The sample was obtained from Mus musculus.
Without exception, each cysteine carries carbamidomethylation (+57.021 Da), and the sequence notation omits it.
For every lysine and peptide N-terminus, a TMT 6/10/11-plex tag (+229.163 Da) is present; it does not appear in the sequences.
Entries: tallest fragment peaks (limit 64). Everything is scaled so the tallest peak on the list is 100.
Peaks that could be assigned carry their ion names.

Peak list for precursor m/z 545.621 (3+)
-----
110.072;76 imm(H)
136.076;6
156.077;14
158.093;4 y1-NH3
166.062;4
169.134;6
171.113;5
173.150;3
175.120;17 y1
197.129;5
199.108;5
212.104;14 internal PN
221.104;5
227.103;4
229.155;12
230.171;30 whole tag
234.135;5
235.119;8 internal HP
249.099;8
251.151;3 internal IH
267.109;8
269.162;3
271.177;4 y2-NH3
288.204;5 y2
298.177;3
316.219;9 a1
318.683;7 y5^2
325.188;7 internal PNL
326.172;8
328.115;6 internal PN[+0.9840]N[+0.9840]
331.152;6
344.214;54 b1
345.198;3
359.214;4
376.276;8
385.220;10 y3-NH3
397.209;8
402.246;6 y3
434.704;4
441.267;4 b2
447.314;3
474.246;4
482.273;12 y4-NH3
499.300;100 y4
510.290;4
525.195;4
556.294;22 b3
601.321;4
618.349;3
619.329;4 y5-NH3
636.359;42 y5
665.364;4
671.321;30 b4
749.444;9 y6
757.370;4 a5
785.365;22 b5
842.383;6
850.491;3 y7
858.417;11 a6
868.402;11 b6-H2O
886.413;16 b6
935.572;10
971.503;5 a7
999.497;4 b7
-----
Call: NPN[+0.9840]N[+0.9840]NTIHPNLR
ID confidence: high
Other candidates: NPN[+0.9840]NN[+0.9840]TIHPNLR (very low)
Same sequence; the site is what is uncertain.
PTMs: deamidation on N3 and deamidation on N4
Molecular formula: C66[13C]4H112N21[15N]O23
Protein: Aminopeptidase N (Anpep, P97449)
Position in protein: 781-792
Protein's organism: Mus musculus
Measured neutral mass: 1633.841 Da
Residues whose order the peaks leave open: none